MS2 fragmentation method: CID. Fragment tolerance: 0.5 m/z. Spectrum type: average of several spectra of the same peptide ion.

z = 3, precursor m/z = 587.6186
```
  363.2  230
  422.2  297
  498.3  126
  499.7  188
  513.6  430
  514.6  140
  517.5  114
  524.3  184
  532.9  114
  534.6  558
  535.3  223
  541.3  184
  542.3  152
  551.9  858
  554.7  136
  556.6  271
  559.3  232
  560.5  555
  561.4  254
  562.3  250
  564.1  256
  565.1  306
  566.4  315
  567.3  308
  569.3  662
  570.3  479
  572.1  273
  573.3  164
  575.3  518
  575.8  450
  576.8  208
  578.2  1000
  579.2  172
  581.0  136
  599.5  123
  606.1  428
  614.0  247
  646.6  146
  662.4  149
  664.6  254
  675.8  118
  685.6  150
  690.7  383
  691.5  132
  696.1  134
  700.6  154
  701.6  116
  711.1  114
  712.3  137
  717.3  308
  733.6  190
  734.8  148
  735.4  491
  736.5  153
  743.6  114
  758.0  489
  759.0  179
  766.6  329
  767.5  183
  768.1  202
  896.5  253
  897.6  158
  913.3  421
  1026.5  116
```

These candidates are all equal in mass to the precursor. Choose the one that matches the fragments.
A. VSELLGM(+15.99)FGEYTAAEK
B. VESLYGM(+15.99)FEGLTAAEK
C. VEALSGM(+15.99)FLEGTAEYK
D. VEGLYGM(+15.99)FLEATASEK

Option: D; peptide: VEGLYGM(+15.99)FLEATASEK.

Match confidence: near certain, 99%
Fragment matches: 363.2 -> y3 | 498.3 -> y9^2 | 513.6 -> b9^2 | 535.3 -> y5 | 569.3 -> b10-H2O^2 | 572.1 -> y10^2 | 578.2 -> b10^2 | 606.1 -> y6 | 614.0 -> b11^2 | 664.6 -> b12^2 | 735.4 -> y7 | 736.5 -> y7 13C | 743.6 -> b14^2 | 766.6 -> y14^2 or b7 | 913.3 -> b8 | 1026.5 -> b9